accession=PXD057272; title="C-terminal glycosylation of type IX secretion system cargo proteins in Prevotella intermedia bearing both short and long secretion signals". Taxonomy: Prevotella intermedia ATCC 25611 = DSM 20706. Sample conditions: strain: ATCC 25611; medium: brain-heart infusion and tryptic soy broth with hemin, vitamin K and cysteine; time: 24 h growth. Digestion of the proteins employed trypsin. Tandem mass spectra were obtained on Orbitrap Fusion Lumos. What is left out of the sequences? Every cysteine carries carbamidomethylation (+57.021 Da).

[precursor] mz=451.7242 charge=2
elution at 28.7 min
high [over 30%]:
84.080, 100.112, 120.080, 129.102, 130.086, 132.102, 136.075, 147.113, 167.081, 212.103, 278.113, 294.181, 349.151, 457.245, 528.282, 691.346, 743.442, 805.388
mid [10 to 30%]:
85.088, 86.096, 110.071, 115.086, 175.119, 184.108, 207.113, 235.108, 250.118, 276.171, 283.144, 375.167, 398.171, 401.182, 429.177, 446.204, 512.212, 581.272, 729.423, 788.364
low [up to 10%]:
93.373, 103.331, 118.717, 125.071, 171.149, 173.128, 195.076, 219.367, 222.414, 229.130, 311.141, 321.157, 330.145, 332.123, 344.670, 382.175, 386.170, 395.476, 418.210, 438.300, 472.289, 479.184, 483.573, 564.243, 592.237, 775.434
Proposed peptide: PNYAYFK - almost certain, 99%
Mods: none
Molecular formula: C45H59N9O11
Calculated mass: 901.4334 Da
Error: +0.5 ppm
Share of listed intensity explained: 74%
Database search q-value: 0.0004
Termini: one end was not made by the enzyme
What each peak is: 84.080 imm. K-NH3, 120.080 imm. F, 129.102 y1-H2O, 130.086 y1-NH3, 136.075 imm. Y, 147.113 y1, 184.108 a2, 195.076 b2-NH3, 207.113 internal-YA-CO, 212.103 b2, 235.108 internal-YA, 250.118 internal-NY-CO, 276.171 y2-H2O, 278.113 internal-NY, 283.144 internal-YF-CO, 294.181 y2, 311.141 internal-YF, 349.151 internal-NYA, 375.167 b3, 382.175 internal-AYF, 398.171 internal-YAY, 418.210 a4, 429.177 b4-NH3, 446.204 b4, 457.245 y3, 512.212 internal-NYAY, 528.282 y4, 592.237 b5-NH3, 691.346 y5, 788.364 y6-NH3, 805.388 y6